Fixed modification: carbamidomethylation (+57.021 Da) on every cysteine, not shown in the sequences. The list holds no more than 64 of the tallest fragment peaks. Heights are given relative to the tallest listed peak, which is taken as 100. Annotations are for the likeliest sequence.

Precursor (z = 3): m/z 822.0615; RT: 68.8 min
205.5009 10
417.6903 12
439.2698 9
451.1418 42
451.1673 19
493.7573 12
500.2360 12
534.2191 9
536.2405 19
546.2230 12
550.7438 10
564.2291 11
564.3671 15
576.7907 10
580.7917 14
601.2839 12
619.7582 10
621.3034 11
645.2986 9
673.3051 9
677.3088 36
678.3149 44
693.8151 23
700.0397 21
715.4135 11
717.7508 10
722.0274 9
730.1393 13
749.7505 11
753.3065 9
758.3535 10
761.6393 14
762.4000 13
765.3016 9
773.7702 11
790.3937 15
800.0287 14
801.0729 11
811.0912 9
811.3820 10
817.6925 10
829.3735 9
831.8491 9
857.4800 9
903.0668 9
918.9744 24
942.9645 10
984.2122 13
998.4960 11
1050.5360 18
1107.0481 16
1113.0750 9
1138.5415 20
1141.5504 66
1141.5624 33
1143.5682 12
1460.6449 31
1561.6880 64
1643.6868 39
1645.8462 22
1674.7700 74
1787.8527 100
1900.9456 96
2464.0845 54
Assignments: {"y10": 1141.5624, "y12++": 673.3051, "y13": 1460.6449, "y14": 1561.6880, "y15": 1674.7700, "y16": 1787.8527, "y17": 1900.9456, "y20++": 1138.5415, "b4": 451.1418, "b5": 564.2291, "b6": 677.3088, "b7": 790.3937, "y15-NH3++": 829.3735, "y18-H2O++": 998.4960, "b5-H2O": 546.2230, "a7": 762.4000}
Peptide: STDM[+15.9949]IILLTDGM[+15.9949]PNSGEYHLPK (0.90)
Chemical formula: C106H170N26O37S2 | Explained intensity: 43% | Backbone bonds with an ion: 9 of 21 | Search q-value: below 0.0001 | From protein: Inter-alpha-trypsin inhibitor heavy chain H3 (LOC116035245, A0A8C9YZJ4) | Position in protein: 399-420

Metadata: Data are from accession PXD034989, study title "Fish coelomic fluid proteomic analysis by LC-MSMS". Digested with trypsin. Measured on timsTOF Pro.